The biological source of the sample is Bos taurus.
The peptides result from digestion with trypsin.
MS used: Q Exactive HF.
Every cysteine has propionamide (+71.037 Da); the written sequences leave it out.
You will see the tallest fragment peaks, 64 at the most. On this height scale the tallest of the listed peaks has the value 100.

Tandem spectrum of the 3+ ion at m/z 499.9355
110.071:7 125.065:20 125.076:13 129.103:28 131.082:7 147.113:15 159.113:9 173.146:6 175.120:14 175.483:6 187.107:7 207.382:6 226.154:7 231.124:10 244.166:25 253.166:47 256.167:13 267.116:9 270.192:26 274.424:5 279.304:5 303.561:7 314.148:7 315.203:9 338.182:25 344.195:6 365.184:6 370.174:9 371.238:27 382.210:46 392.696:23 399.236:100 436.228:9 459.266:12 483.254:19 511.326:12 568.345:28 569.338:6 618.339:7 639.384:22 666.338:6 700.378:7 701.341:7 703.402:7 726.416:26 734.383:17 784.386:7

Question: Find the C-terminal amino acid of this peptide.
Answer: K, that is, lysine.

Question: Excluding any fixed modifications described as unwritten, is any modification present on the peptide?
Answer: None.

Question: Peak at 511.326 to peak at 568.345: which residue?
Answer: The difference is 57.019, which corresponds to glycine (G), residue mass 57.021.

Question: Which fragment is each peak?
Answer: y1 at 147.113 | y2 at 244.166 | y5 at 511.326 | y5++ at 256.167 | y6 at 568.345 | y7 at 639.384 | y8 at 726.416 | b2 at 187.107 | b3 at 315.203 | b6 at 701.341 | y1-H2O at 129.103 | y2-H2O at 226.154 | a2 at 159.113 | SKQ internal at 344.195

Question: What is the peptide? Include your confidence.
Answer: VSKQEEASAGPVAPK, probability 99%

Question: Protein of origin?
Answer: Vasodilator-stimulated phosphoprotein (VASP, Q2TA49), residues 241 to 255.

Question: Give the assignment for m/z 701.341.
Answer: mz=701.341; ion=b6; description=the first 6 residues (VSKQEE), charge 1+

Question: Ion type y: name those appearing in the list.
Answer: y1, y2, y5, y6, y7 and y8.